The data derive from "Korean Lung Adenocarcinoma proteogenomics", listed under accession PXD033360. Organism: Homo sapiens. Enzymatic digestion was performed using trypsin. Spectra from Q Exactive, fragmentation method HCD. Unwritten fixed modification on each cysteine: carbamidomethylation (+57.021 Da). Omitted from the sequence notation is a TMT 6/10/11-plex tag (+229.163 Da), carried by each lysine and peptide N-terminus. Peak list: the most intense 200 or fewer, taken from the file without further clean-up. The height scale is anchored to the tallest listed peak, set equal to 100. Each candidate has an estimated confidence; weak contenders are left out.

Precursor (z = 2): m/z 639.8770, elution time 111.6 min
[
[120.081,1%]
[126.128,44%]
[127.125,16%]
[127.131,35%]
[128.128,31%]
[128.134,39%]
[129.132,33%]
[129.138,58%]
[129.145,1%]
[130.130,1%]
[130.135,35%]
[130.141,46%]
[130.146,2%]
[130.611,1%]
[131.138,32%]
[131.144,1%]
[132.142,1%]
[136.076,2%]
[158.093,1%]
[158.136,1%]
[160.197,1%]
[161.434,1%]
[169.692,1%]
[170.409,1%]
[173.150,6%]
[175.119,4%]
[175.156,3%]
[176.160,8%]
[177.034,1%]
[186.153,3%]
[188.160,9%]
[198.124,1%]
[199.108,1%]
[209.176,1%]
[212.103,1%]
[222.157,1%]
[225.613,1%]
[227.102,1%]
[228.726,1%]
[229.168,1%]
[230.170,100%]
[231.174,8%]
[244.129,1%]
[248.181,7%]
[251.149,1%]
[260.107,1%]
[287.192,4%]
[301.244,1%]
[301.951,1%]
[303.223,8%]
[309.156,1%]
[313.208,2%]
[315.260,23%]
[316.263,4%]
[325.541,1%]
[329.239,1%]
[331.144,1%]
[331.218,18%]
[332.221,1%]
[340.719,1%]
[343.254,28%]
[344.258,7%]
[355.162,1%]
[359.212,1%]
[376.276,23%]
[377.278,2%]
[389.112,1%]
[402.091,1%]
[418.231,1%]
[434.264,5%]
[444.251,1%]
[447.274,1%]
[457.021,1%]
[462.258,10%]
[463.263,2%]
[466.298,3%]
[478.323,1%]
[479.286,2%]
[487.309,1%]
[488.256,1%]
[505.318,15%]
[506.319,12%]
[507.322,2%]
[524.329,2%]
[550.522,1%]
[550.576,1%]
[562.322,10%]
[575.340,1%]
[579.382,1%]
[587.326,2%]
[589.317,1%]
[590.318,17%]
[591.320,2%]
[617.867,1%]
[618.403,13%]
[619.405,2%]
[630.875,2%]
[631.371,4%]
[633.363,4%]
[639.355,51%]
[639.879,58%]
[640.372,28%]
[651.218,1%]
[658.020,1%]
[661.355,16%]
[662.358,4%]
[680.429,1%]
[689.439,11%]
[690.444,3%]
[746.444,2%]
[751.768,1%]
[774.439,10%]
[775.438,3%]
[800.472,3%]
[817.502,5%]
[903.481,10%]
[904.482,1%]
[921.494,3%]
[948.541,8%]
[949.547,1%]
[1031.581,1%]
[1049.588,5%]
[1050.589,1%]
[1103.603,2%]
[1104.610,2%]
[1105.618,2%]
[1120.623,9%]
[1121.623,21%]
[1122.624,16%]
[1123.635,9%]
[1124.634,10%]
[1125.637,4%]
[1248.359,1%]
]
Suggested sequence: TMQALEK (confident)
Modifications: only the fixed ones
Molecular formula: C50[13C]8H101N11[15N]2O16S
Theoretical neutral mass: 1277.7419 Da
Precursor error: -1.9 ppm
Explained intensity: 69%
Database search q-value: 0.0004
Observed mass: 1277.739 Da
Ion assignments: 376.276 y1, 505.318 y2, 618.403 y3, 689.439 y4, 817.502 y5, 948.541 y6, 331.218 b1, 462.258 b2, 590.318 b3, 661.355 b4, 774.439 b5, 903.481 b6, 487.309 y2-H2O, 800.472 y5-NH3, 444.251 b2-H2O, 303.223 a1, 434.264 a2, 562.322 a3, 633.363 a4, 746.444 a5, 630.875 prec-H2O^2, 631.371 prec-NH3^2, 639.879 prec^2, 331.144 int MQA, 230.170 tag ion, 126.128 tag reporter, 127.125 tag reporter, 127.131 tag reporter, 128.128 tag reporter, 128.134 tag reporter, 129.132 tag reporter, 129.138 tag reporter, 129.145 tag reporter, 130.130 tag reporter, 130.135 tag reporter, 130.141 tag reporter, 130.146 tag reporter, 131.138 tag reporter, 131.144 tag reporter, 132.142 tag reporter isotope, 231.174 tag ion isotope, 332.221 b1 isotope, 377.278 y1 isotope, 463.263 b2 isotope, 591.320 b3 isotope, 619.405 y3 isotope, 662.358 b4 isotope, 690.444 y4 isotope, 775.438 b5 isotope, 904.482 b6 isotope, 949.547 y6 isotope